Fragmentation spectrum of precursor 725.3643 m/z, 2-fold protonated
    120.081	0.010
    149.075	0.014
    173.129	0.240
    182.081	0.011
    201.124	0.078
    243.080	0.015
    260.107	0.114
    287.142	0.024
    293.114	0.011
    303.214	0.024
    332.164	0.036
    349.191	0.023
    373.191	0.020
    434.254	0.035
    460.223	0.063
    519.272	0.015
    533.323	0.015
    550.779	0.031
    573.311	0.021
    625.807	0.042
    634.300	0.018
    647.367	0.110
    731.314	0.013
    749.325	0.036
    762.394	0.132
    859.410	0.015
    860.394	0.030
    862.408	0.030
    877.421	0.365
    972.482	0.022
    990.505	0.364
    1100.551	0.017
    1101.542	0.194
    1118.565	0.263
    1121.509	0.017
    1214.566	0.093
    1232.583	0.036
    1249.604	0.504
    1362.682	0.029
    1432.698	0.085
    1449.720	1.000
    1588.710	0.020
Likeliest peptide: SLMQIDDNVMRK - firm, 99%
PTMs: none
Calculated monoisotopic mass: 1448.7116 Da
Explained intensity: 88%
Bonds covered: 10 of 11
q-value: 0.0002
Protein: Monoacylglycerol lipase ABHD2 (ABHD2, P08910)
Position in protein: 299-310
Precursor neutral mass: 1448.714 Da
Order not fixed by the main ion series: R11-K12
Peaks accounted for: 173.129 is a2, 201.124 is b2, 260.107 is int MQ, 303.214 is y2, 332.164 is b3, 373.191 is y6-NH3++, 434.254 is y3, 460.223 is b4, 533.323 is y4, 550.779 is y9-H2O++, 573.311 is b5, 647.367 is y5, 762.394 is y6, 859.410 is y7-H2O, 860.394 is y7-NH3, 877.421 is y7, 990.505 is y8, 1100.551 is y9-H2O, 1101.542 is y9-NH3, 1118.565 is y9, 1232.583 is y10-NH3, 1249.604 is y10, 1362.682 is y11, 1449.720 is prec

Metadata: Origin (species): Homo sapiens. The sample: material: primary tumor tissue (colon); clinical group: colorectal adenocarcinoma; extract: HLA class I peptides (W6/32 immunoprecipitation). The peptides were measured without protease digestion. The measurements were made on Orbitrap Ascend.